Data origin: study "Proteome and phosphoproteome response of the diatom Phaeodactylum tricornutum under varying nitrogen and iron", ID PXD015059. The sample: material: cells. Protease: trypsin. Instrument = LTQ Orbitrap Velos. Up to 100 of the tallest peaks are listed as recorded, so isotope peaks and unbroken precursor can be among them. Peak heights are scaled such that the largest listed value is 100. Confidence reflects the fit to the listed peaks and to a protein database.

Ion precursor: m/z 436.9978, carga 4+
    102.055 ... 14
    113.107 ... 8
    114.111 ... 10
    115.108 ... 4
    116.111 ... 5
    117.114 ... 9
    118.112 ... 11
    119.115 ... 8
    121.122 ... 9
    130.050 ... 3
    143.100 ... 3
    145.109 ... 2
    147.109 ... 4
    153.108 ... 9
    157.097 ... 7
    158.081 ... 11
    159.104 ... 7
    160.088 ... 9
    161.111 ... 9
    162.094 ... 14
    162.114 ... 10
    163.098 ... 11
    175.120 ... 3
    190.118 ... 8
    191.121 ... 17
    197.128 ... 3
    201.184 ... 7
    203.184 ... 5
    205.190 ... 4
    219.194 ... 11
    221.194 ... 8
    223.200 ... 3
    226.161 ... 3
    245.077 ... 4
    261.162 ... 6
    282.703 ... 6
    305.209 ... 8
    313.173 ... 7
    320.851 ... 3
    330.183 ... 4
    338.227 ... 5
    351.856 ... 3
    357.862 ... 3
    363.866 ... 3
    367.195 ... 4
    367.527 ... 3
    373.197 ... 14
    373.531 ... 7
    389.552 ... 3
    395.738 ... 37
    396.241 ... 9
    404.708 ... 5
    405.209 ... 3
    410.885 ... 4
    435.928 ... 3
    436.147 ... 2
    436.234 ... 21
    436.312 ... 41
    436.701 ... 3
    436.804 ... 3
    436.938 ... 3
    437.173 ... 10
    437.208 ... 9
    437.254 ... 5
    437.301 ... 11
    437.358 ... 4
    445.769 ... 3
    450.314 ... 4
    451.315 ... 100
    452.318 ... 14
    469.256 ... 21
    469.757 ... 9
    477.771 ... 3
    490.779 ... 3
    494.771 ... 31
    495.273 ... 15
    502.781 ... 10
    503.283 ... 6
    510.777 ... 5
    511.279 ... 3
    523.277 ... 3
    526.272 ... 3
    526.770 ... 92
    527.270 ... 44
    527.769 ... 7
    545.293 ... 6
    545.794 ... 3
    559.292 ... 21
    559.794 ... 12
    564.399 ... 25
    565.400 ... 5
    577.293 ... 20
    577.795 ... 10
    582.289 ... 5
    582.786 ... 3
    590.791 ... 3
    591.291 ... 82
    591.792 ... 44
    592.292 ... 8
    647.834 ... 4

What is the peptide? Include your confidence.
(+304.21)-RTLDM(+15.99)DELK(+304.21) - 98%

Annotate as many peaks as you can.
102.055 = immonium E, 113.107 = reporter ion, 114.111 = reporter ion, 115.108 = reporter ion, 116.111 = reporter ion, 117.114 = reporter ion, 118.112 = reporter ion, 119.115 = reporter ion, 121.122 = reporter ion, 226.161 = y1^2+, 245.077 = internal DE, 282.703 = y2^2+, 305.209 = tag ion, 338.227 = b3^2+, 395.738 = b4^2+, 396.241 = b4^2+ 13C, 451.315 = y1, 452.318 = y1 13C, 469.256 = b5^2+, 469.757 = b5^2+ 13C, 526.770 = b6^2+, 527.270 = b6^2+ 13C, 527.769 = b6^2+ 13C2, 564.399 = y2, 565.400 = y2 13C, 582.289 = b7-H2O^2+, 582.786 = b7-H2O^2+ 13C, 591.291 = b7^2+, 591.792 = b7^2+ 13C, 592.292 = b7^2+ 13C2, 647.834 = b8^2+